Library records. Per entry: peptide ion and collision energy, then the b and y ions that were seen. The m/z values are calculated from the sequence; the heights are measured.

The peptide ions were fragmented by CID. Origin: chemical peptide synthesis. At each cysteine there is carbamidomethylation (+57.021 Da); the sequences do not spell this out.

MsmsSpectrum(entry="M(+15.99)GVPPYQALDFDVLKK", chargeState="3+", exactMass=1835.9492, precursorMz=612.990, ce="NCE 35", peaks={205.064: (40, "b2"), 304.133: (170, "b3"), 718.893: (10, "y12²⁺"), 767.419: (1000, "y13²⁺"), 816.953: (40, "y14²⁺"), 845.929: (40, "b15²⁺")})

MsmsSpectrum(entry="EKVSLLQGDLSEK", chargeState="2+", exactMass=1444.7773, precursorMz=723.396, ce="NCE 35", peaks={258.145: (130, "b2"), 276.155: (40, "y2"), 357.213: (230, "b3"), 363.187: (90, "y3"), 428.250: (50, "b8²⁺"), 444.245: (80, "b4"), 445.235: (30, "y8²⁺"), 476.271: (350, "y4"), 542.306: (30, "b10²⁺"), 545.293: (50, "y10²⁺"), 557.329: (140, "b5"), 585.822: (90, "b11²⁺"), 591.298: (1000, "y5"), 594.827: (80, "y11²⁺"), 648.320: (680, "y6"), 650.343: (170, "b12²⁺"), 658.875: (520, "y12²⁺"), 670.413: (200, "b6"), 776.378: (410, "y7"), 798.472: (170, "b7"), 855.493: (50, "b8"), 889.463: (790, "y8"), 970.520: (310, "b9"), 1002.547: (280, "y9"), 1083.604: (100, "b10"), 1089.579: (890, "y10"), 1170.636: (80, "b11"), 1188.647: (600, "y11"), 1299.679: (180, "b12"), 1316.742: (20, "y12")})

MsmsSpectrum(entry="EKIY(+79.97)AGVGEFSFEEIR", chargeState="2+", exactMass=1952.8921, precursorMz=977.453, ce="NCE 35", peaks={288.203: (110, "y2"), 371.229: (40, "b3"), 417.246: (190, "y3"), 449.707: (20, "b8²⁺"), 528.753: (50, "y8²⁺"), 546.288: (130, "y4"), 557.264: (20, "y9²⁺"), 587.763: (60, "b10²⁺"), 606.798: (20, "y10²⁺"), 614.259: (110, "b4"), 631.279: (70, "b11²⁺"), 635.309: (50, "y11²⁺"), 670.828: (20, "y12²⁺"), 685.296: (60, "b5"), 693.357: (170, "y5"), 742.317: (70, "b6"), 769.334: (30, "b13²⁺"), 780.389: (400, "y6"), 792.343: (70, "y13²⁺"), 841.386: (160, "b7"), 848.885: (240, "y14²⁺"), 890.398: (80, "b15²⁺"), 898.407: (80, "b8"), 912.932: (630, "y15²⁺"), 927.457: (910, "y7"), 1027.450: (150, "b9"), 1056.500: (180, "y8"), 1113.521: (1000, "y9"), 1174.518: (120, "b10"), 1212.589: (240, "y10"), 1261.550: (40, "b11"), 1269.611: (610, "y11"), 1340.648: (350, "y12"), 1408.618: (60, "b12"), 1537.661: (60, "b13"), 1583.678: (320, "y13"), 1666.704: (70, "b14"), 1696.762: (120, "y14"), 1779.788: (120, "b15")})

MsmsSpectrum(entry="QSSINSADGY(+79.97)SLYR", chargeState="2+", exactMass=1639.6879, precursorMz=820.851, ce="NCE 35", peaks={303.130: (20, "b3"), 338.182: (80, "y2"), 416.214: (30, "b4"), 451.266: (40, "y3"), 477.192: (20, "y7²⁺"), 512.710: (120, "y8²⁺"), 530.257: (40, "b5"), 538.298: (230, "y4"), 556.226: (10, "y9²⁺"), 613.248: (50, "y10²⁺"), 617.289: (40, "b6"), 669.790: (40, "y11²⁺"), 688.326: (40, "b7"), 713.306: (70, "y12²⁺"), 756.822: (260, "y13²⁺"), 781.328: (70, "y5"), 803.353: (1000, "b8"), 838.349: (290, "y6"), 953.376: (430, "y7"), 1024.414: (210, "y8"), 1103.404: (10, "b10"), 1111.446: (270, "y9"), 1190.436: (20, "b11"), 1225.489: (280, "y10"), 1338.573: (30, "y11"), 1425.605: (20, "y12"), 1466.583: (10, "b13")})

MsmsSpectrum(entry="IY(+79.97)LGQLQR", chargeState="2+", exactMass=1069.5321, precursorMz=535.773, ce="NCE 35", peaks={175.119: (30, "y1"), 301.174: (10, "y5²⁺"), 303.178: (70, "y2"), 357.121: (760, "b2"), 357.716: (70, "y6²⁺"), 416.262: (130, "y3"), 470.205: (230, "b3"), 479.231: (10, "y7²⁺"), 527.227: (160, "b4"), 544.320: (60, "y4"), 601.342: (380, "y5"), 655.285: (60, "b5"), 714.426: (1000, "y6"), 768.369: (40, "b6"), 896.428: (40, "b7"), 957.455: (100, "y7")})

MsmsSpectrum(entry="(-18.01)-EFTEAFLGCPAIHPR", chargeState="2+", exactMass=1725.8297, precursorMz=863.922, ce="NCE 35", peaks={259.108: (20, "b2"), 272.172: (110, "y2"), 360.155: (40, "b3"), 409.231: (350, "y3"), 454.232: (40, "y8²⁺"), 489.198: (110, "b4"), 510.774: (50, "y9²⁺"), 522.315: (90, "y4"), 560.235: (480, "b5"), 584.308: (50, "y10²⁺"), 593.352: (80, "y5"), 619.827: (110, "y11²⁺"), 684.348: (60, "y12²⁺"), 690.405: (690, "y6"), 707.304: (440, "b6"), 728.340: (200, "b13²⁺"), 734.872: (150, "y13²⁺"), 808.406: (80, "y14²⁺"), 820.388: (480, "b7"), 850.435: (290, "y7"), 877.409: (80, "b8"), 907.457: (1000, "y8"), 1020.541: (370, "y9"), 1037.440: (70, "b9"), 1134.492: (20, "b10"), 1167.609: (220, "y10"), 1205.530: (20, "b11"), 1238.646: (90, "y11"), 1318.614: (10, "b12"), 1367.689: (20, "y12"), 1455.673: (250, "b13"), 1552.725: (20, "b14")})

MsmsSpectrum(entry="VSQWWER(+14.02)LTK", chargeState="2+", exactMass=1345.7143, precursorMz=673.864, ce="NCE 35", peaks={248.160: (160, "y2"), 315.166: (220, "b3"), 330.706: (50, "y5²⁺"), 361.245: (90, "y3"), 423.745: (50, "y6²⁺"), 493.746: (50, "b7²⁺"), 501.246: (130, "b4"), 516.785: (260, "y7²⁺"), 531.361: (580, "y4"), 550.288: (190, "b8²⁺"), 580.814: (470, "y8²⁺"), 600.812: (230, "b9²⁺"), 624.330: (1000, "y9²⁺"), 660.404: (340, "y5"), 687.325: (130, "b5"), 816.367: (50, "b6"), 846.483: (890, "y6"), 986.484: (130, "b7"), 1032.562: (700, "y7"), 1099.568: (410, "b8"), 1160.621: (60, "y8"), 1200.616: (360, "b9"), 1247.653: (30, "y9")})

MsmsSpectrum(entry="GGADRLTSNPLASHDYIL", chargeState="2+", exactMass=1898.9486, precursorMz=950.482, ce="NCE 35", peaks={457.215: (10, "b5"), 570.299: (20, "b6"), 620.818: (20, "b13²⁺"), 660.335: (40, "y5"), 671.347: (30, "b7"), 689.347: (30, "b14²⁺"), 722.378: (30, "y13²⁺"), 747.367: (500, "y6"), 758.379: (30, "b8"), 800.428: (100, "y14²⁺"), 818.404: (60, "y7"), 828.392: (690, "b16²⁺"), 857.942: (20, "y15²⁺"), 872.422: (220, "b9"), 884.934: (1000, "b17²⁺"), 893.460: (50, "y16²⁺"), 921.971: (70, "y17²⁺"), 931.488: (30, "y8"), 969.475: (20, "b10"), 1028.541: (120, "y9"), 1082.559: (120, "b11"), 1142.584: (20, "y10"), 1153.596: (260, "b12"), 1229.616: (20, "y11"), 1240.628: (110, "b13"), 1330.664: (10, "y12"), 1377.687: (20, "b14"), 1443.748: (10, "y13")})

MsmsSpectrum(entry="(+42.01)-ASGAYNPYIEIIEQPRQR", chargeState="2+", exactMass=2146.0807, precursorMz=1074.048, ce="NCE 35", peaks={303.178: (50, "y2"), 329.146: (300, "b4"), 459.279: (50, "y3"), 492.209: (220, "b5"), 556.331: (270, "y4"), 584.825: (60, "y9²⁺"), 606.252: (240, "b6"), 641.367: (110, "y10²⁺"), 684.390: (860, "y5"), 703.305: (170, "b7"), 722.899: (20, "y11²⁺"), 771.425: (1000, "y12²⁺"), 813.433: (110, "y6"), 828.447: (300, "y13²⁺"), 866.368: (550, "b8"), 909.979: (640, "y14²⁺"), 922.963: (20, "b16²⁺"), 926.517: (190, "y7"), 945.497: (200, "y15²⁺"), 974.008: (290, "y16²⁺"), 979.452: (310, "b9"), 986.992: (60, "b17²⁺"), 1017.524: (220, "y17²⁺"), 1039.601: (520, "y8"), 1108.495: (420, "b10"), 1168.643: (180, "y9"), 1221.579: (170, "b11"), 1281.727: (90, "y10"), 1334.663: (30, "b12"), 1444.791: (50, "y11"), 1541.844: (150, "y12"), 1655.886: (40, "y13"), 1818.950: (10, "y14"), 1844.918: (60, "b16"), 1947.008: (40, "y16"), 1972.976: (110, "b17")})

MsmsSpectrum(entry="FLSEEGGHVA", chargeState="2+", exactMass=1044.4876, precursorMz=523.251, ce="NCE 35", peaks={189.123: (10, "y2"), 261.160: (300, "b2"), 326.182: (10, "y3"), 348.192: (60, "b3"), 383.204: (30, "y4"), 393.175: (40, "y8²⁺"), 429.193: (20, "b8²⁺"), 440.225: (150, "y5"), 449.717: (20, "y9²⁺"), 477.234: (40, "b4"), 478.727: (160, "b9²⁺"), 569.268: (100, "y6"), 606.277: (50, "b5"), 663.298: (10, "b6"), 698.310: (90, "y7"), 785.342: (1000, "y8"), 857.379: (30, "b8"), 898.427: (20, "y9")})

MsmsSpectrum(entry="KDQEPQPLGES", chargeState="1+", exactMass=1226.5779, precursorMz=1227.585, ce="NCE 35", peaks={501.230: (40, "b4"), 502.251: (490, "y5"), 598.283: (40, "b5"), 630.309: (30, "y6"), 726.342: (460, "b6"), 727.362: (900, "y7"), 823.394: (20, "b7"), 856.405: (50, "y8"), 936.479: (500, "b8"), 984.463: (110, "y9"), 993.500: (200, "b9"), 1099.490: (30, "y10"), 1122.543: (1000, "b10")})

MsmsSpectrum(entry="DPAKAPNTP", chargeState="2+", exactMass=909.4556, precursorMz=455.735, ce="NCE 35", peaks={213.087: (103, "b2"), 217.118: (69, "y2"), 284.124: (172, "b3"), 398.222: (586, "y8²⁺"), 412.219: (241, "b4"), 428.214: (103, "y4"), 483.256: (103, "b5"), 499.251: (310, "y5"), 627.346: (138, "y6"), 694.352: (138, "b7"), 698.383: (172, "y7"), 795.436: (1000, "y8")})

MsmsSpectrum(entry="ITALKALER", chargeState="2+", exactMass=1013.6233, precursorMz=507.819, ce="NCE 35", peaks={175.119: (100, "y1"), 215.139: (80, "b2"), 286.176: (150, "b3"), 304.162: (60, "y2"), 308.692: (100, "y5²⁺"), 365.235: (100, "y6²⁺"), 399.260: (70, "b4"), 400.753: (760, "y7²⁺"), 417.246: (170, "y3"), 451.277: (1000, "y8²⁺"), 488.283: (820, "y4"), 527.355: (20, "b5"), 598.392: (70, "b6"), 616.378: (700, "y5"), 711.476: (30, "b7"), 729.462: (270, "y6"), 800.499: (400, "y7"), 840.519: (80, "b8"), 901.547: (50, "y8")})

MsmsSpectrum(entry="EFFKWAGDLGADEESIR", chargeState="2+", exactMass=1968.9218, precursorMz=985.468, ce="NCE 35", peaks={375.235: (66, "y3"), 424.187: (39, "b3"), 504.278: (79, "y4"), 552.282: (66, "b4"), 581.273: (13, "y11²⁺"), 633.320: (382, "y5"), 709.831: (26, "y13²⁺"), 733.833: (26, "b13²⁺"), 738.361: (184, "b5"), 748.347: (118, "y6"), 773.878: (276, "y14²⁺"), 798.354: (39, "b14²⁺"), 809.398: (211, "b6"), 819.384: (118, "y7"), 841.870: (26, "b15²⁺"), 847.413: (224, "y15²⁺"), 866.420: (53, "b7"), 876.406: (513, "y8"), 898.412: (26, "b16²⁺"), 920.947: (276, "y16²⁺"), 989.490: (368, "y9"), 1094.531: (145, "b9"), 1104.517: (145, "y10"), 1151.552: (53, "b10"), 1161.538: (737, "y11"), 1222.589: (66, "b11"), 1232.575: (1000, "y12"), 1337.616: (197, "b12"), 1418.655: (974, "y13"), 1466.659: (66, "b13"), 1546.750: (39, "y14"), 1595.701: (53, "b14"), 1682.733: (13, "b15"), 1795.817: (53, "b16")})